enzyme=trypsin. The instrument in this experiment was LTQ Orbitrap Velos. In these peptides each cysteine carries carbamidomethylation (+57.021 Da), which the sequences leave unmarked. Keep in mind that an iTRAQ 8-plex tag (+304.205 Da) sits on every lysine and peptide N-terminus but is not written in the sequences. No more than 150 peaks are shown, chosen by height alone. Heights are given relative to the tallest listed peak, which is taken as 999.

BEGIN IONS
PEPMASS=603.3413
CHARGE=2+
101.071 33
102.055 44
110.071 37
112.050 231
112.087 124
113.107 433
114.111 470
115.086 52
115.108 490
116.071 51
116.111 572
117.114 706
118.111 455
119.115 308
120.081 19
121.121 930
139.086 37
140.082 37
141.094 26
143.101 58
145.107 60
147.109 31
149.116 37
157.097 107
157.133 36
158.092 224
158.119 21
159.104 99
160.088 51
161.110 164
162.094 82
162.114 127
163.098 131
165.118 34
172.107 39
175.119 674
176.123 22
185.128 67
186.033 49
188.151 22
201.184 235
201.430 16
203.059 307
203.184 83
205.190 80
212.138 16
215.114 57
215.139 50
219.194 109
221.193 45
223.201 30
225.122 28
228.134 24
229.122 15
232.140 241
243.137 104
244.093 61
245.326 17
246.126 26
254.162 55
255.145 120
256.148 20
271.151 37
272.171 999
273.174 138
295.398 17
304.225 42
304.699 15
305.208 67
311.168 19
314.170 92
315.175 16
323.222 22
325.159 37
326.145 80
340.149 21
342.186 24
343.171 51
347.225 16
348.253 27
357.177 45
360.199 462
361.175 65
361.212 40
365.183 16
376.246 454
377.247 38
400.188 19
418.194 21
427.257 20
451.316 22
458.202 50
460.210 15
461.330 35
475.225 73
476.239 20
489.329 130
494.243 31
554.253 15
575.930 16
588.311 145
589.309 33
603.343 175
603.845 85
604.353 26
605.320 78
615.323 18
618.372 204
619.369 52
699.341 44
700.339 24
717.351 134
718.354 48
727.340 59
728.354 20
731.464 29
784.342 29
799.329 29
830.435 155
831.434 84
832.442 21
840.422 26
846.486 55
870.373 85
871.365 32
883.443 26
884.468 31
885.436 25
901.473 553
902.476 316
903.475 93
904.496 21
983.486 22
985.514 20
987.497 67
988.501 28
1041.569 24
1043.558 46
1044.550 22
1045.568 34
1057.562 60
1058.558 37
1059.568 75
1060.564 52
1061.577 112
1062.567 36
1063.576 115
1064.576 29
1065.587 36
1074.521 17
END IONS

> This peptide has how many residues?
It has 8 residues.

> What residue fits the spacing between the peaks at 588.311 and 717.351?
Delta = 129.040; match: glutamate (E) (residue mass 129.043).

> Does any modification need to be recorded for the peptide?
Yes. To report: deamidation on N5.

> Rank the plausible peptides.
1. AIELN[+0.9840]QGR (very high)

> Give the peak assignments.
101.071 = immonium Q; 102.055 = immonium E; 112.087 = immonium R-NH3; 113.107 = tag reporter; 114.111 = tag reporter; 115.108 = tag reporter; 116.111 = tag reporter; 117.114 = tag reporter; 118.111 = tag reporter; 119.115 = tag reporter; 121.121 = tag reporter; 158.092 = y1-NH3; 175.119 = y1; 176.123 = y1+i; 215.114 = y2-NH3; 232.140 = y2; 342.186 = y3-H2O; 343.171 = y3-NH3; 348.253 = a1; 357.177 = internal LN[+0.9840]Q; 360.199 = y3; 376.246 = b1; 377.247 = b1+i; 458.202 = y4-NH3; 475.225 = y4; 489.329 = b2; 588.311 = y5; 589.309 = y5+i; 603.343 = prec²⁺; 603.845 = prec²⁺+i; 618.372 = b3; 699.341 = y6-H2O; 700.339 = y6-H2O+i; 717.351 = y6; 718.354 = y6+i; 731.464 = b4; 830.435 = y7; 831.434 = y7+i; 832.442 = y7+2i; 846.486 = b5

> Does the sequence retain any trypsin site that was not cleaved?
It has none.

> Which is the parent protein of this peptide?
Fucoxanthin-chlorophyll a-c binding protein A, chloroplastic (FCPA, Q08584), residues 168 to 175 (other genes whose proteins hold it: 15).